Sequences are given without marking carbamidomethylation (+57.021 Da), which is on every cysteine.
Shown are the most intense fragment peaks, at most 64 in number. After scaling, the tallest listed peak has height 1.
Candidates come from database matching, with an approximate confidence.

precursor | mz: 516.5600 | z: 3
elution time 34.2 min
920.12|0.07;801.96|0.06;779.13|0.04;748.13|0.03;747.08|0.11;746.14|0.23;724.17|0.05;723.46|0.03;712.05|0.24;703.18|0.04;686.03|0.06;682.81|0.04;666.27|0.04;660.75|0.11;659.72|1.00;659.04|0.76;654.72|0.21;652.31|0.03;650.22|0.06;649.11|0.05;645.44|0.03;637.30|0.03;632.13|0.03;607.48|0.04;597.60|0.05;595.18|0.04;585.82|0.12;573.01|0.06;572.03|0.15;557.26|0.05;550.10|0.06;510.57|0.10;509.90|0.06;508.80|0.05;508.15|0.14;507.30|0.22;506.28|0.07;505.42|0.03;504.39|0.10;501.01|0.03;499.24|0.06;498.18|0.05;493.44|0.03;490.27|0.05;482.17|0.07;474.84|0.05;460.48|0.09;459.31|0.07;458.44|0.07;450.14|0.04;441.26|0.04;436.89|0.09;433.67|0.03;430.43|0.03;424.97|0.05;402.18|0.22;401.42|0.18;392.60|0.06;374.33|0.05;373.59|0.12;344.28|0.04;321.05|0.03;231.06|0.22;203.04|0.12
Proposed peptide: TEFGHDDPPEFEK 99%
PTMs: none | Explained intensity: 39% | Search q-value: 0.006 | Order taken from the database: T1-E2, P9-K13
Ions assigned: 649.11 (y5), 746.14 (y6 +P), 373.59 (y6^2+), 557.26 (y9^2+ +HDD), 585.82 (y10^2+ +G), 659.72 (y11^2+ +F), 231.06 (b2 +TE), 572.03 (b5 +FGH), 401.42 (b7^2+ +DD), 450.14 (b8^2+ +P), 203.04 (a2), 510.57 (parent-H2O^3+), 573.01 (b5 isotope), 747.08 (y6 isotope)

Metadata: The protein sample was treated with trypsin for digestion. Fragmentation | CID. The fragment scans are low resolution (about ±0.5 m/z).